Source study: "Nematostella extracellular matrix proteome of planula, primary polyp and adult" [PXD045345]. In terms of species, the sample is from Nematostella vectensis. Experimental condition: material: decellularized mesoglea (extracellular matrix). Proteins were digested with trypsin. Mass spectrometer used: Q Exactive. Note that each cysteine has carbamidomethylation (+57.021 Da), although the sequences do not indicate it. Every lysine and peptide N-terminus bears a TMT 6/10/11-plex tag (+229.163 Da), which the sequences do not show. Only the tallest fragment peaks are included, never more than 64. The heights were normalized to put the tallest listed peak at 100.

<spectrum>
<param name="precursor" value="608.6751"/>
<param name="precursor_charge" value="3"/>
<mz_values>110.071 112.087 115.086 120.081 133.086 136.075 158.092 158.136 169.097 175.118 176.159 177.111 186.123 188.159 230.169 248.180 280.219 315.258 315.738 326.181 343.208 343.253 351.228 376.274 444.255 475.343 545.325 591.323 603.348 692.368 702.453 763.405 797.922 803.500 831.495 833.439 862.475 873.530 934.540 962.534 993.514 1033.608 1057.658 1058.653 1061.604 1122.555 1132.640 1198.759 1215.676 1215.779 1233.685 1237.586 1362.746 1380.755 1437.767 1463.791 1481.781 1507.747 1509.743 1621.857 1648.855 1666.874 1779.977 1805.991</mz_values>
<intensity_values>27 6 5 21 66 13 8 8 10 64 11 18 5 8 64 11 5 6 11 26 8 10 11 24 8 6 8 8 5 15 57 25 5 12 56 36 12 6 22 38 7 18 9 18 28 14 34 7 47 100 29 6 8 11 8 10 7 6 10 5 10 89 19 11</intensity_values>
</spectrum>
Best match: KDEMVATFTPAR
Estimated confidence: almost certain, 99%
Other possibilities: -
Chemical formula: C75[13C]8H136N18[15N]2O23S; Theoretical neutral mass: 1823.0017 Da; Bond coverage: 10 of 11; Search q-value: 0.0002; Organism: Nematostella vectensis; Neutral mass: 1823.003 Da
Interpreted peaks: 112.087 (imm(R-NH3)) | 120.081 (imm(F)) | 158.092 (y1-NH3) | 169.097 (internal PA) | 175.118 (y1) | 230.169 (intact tag) | 326.181 (y3-NH3) | 343.208 (y3) | 444.255 (y4) | 591.323 (y5) | 692.368 (y6) | 702.453 (b2) | 763.405 (y7) | 803.500 (a3) | 831.495 (b3) | 862.475 (y8) | 934.540 (a4) | 962.534 (b4) | 993.514 (y9) | 1033.608 (a5) | 1061.604 (b5) | 1122.555 (y10) | 1132.640 (b6) | 1215.676 (b7-H2O) | 1233.685 (b7) | 1237.586 (y11) | 1362.746 (b8-H2O) | 1380.755 (b8) | 1463.791 (b9-H2O)